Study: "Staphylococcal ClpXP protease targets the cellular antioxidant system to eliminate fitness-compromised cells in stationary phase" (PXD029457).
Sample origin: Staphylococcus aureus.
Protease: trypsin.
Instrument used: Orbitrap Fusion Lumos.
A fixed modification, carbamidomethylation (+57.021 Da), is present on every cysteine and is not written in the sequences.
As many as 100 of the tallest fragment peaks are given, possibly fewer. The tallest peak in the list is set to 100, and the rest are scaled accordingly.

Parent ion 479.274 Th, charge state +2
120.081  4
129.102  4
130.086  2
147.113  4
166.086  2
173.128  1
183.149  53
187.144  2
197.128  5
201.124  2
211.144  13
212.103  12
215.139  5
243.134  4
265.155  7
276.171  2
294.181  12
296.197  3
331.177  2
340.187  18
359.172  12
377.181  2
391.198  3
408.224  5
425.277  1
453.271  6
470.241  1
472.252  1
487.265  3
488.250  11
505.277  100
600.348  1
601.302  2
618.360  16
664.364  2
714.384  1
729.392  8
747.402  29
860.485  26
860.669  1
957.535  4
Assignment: PIEIPNFK
Match confidence: confident, 99%
Elemental formula: C46H72N10O12 | Calculated mass: 956.5331 Da | Explained intensity: 92% | Bonds covered: 7 of 7 | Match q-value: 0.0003 | Order not shown by the fragments: none
Peak labels: y1 (147.113) | y2 (294.181) | y3 (408.224) | y4 (505.277) | y5 (618.360) | y6 (747.402) | y7 (860.485) | b2 (211.144) | b3 (340.187) | b4 (453.271) | b6 (664.364) | y1-H2O (129.102) | y1-NH3 (130.086) | y2-H2O (276.171) | y3-NH3 (391.198) | y4-H2O (487.265) | y4-NH3 (488.250) | y6-H2O (729.392) | a2 (183.149) | a4 (425.277) | precursor (957.535) | internal PN (212.103) | internal IE-CO (215.139) | internal IE (243.134) | internal PNF (359.172) | internal IPNF (472.252) | immonium F (120.081)